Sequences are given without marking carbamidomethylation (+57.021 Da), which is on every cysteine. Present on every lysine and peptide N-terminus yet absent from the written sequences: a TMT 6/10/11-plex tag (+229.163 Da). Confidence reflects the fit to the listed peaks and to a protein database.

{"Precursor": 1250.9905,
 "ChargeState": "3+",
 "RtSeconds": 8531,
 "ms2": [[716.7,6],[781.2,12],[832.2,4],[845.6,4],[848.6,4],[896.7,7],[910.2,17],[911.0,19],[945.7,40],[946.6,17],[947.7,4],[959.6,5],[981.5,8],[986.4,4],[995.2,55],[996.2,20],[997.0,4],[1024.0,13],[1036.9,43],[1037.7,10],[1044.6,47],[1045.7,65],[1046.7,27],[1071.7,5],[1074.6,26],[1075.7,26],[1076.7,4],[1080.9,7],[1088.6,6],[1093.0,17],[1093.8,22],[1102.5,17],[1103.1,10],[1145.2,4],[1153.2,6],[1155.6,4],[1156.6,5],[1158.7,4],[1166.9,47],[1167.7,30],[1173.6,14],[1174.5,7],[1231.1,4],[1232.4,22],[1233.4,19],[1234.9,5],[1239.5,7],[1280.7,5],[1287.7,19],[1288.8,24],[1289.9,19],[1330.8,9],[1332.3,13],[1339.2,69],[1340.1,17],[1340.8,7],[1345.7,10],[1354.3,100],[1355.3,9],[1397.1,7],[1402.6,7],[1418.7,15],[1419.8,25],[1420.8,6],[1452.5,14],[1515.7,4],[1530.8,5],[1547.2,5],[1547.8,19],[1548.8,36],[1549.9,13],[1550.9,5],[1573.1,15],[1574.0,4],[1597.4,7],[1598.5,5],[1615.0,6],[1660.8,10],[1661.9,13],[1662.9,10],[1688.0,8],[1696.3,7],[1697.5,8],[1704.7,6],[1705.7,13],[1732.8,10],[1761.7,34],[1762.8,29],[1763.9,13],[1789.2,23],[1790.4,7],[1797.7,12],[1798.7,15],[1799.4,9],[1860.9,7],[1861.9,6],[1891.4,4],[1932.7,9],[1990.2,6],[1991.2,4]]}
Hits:
#1 LSQTSNVDKEEEAVTIEMN[Deamidated]EPVQLTFALR (75%)
#2 something else (25%)
Assignments:
  781.2 b10++
  845.6 b11++
  848.6 y7
  910.2 b12++
  945.7 b13++
  959.6 b7
  995.2 b14++
  1044.6 y9
  1045.7 b15++
  1074.6 b8
  1155.6 y10-H2O
  1156.6 y10-NH3
  1166.9 b17++
  1173.6 y10
  1174.5 y10 iso1
  1232.4 b18++
  1280.7 b19-H2O++
  1288.8 y11
  1339.2 y21++
  1354.3 b20++
  1419.8 y12
  1420.8 y12 iso1
  1452.5 b22++
  1530.8 y13-H2O
  1548.8 y13
  1549.9 y13 iso1
  1573.1 b24++
  1597.4 y26++
  1661.9 y14
  1662.9 y14 iso1
  1688.0 b26-H2O++
  1732.8 b27++
  1789.2 b28++

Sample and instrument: The sample was prepared from Homo sapiens. The proteins had been digested by trypsin. Measured on Orbitrap Fusion Lumos (CID). Fragment masses are of low resolution, good to about 0.5 m/z.